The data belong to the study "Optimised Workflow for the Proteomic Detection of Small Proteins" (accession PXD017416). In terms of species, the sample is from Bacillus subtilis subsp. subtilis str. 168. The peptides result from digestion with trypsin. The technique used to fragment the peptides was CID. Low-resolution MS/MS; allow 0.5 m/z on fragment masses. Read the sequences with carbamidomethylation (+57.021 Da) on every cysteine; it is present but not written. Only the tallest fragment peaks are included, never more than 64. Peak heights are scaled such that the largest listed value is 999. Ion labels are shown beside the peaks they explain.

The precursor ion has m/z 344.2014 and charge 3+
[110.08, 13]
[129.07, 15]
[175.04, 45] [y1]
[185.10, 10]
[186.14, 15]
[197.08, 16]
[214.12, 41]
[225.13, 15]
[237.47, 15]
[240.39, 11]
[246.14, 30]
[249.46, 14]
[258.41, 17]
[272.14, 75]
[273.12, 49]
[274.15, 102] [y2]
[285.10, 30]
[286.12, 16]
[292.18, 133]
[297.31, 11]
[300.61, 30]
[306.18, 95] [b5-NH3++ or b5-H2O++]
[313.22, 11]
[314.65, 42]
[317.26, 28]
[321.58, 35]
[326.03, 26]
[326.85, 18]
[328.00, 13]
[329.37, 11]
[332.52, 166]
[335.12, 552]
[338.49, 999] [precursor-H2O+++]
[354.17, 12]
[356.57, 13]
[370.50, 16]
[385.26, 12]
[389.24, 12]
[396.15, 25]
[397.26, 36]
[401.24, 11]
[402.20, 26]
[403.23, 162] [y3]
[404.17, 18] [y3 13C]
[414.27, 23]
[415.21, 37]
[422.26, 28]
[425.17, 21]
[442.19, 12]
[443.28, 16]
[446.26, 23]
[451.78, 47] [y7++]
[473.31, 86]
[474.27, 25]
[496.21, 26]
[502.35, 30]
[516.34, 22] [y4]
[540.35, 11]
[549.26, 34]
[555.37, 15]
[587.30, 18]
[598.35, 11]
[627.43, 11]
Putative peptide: KKEEIEVR
Conf.: confident
Modifications: none
Calculated monoisotopic mass: 1029.5819 Da
Precursor mass error: +0.5 ppm
Cleavages seen: 5 of 7
Taxon: Bacillus subtilis
Neutral mass: 1029.582 Da
Stretches of unproven order: K2-E4